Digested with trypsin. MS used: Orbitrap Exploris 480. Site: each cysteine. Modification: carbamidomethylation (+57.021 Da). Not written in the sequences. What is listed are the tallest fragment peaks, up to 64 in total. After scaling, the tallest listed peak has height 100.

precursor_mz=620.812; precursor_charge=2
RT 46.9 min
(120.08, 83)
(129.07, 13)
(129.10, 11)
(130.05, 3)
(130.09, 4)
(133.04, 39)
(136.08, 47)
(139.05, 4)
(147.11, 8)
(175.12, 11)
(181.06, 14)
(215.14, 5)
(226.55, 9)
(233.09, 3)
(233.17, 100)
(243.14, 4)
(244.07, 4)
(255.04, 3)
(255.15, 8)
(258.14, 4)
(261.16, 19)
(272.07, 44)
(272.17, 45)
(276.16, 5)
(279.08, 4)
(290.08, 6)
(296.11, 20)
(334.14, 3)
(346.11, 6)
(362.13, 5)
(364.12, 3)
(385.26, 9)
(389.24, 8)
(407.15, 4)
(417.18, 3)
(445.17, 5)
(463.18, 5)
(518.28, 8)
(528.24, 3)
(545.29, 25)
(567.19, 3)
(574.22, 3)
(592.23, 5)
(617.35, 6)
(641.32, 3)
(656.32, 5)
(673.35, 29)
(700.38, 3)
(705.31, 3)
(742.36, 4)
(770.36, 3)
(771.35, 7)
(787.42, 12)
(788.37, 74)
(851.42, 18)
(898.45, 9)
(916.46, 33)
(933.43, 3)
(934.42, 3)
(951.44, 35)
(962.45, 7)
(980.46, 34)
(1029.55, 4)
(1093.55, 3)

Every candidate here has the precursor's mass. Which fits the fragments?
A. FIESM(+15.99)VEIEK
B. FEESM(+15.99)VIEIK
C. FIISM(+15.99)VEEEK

A = FIESM(+15.99)VEIEK. b and y ions matched: 9 for A, 3 for B and 5 for C.

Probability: 99%
Matched peaks: {"y1": 147.11, "y2": 276.16, "y3": 389.24, "y4": 518.28, "y5": 617.35, "y7": 851.42, "y8": 980.46, "y9": 1093.55, "b2": 261.16, "y1-18": 129.10, "y1-17": 130.09, "y2-18": 258.14, "y7-64": 787.42, "y8-64": 916.46, "y8-18": 962.45, "y9-64": 1029.55, "a2": 233.17, "internal-SM(+15.99)V": 334.14, "internal-ESM(+15.99)-18": 346.11, "internal-ESM(+15.99)": 364.12, "internal-ESM(+15.99)V": 463.18, "immonium F": 120.08}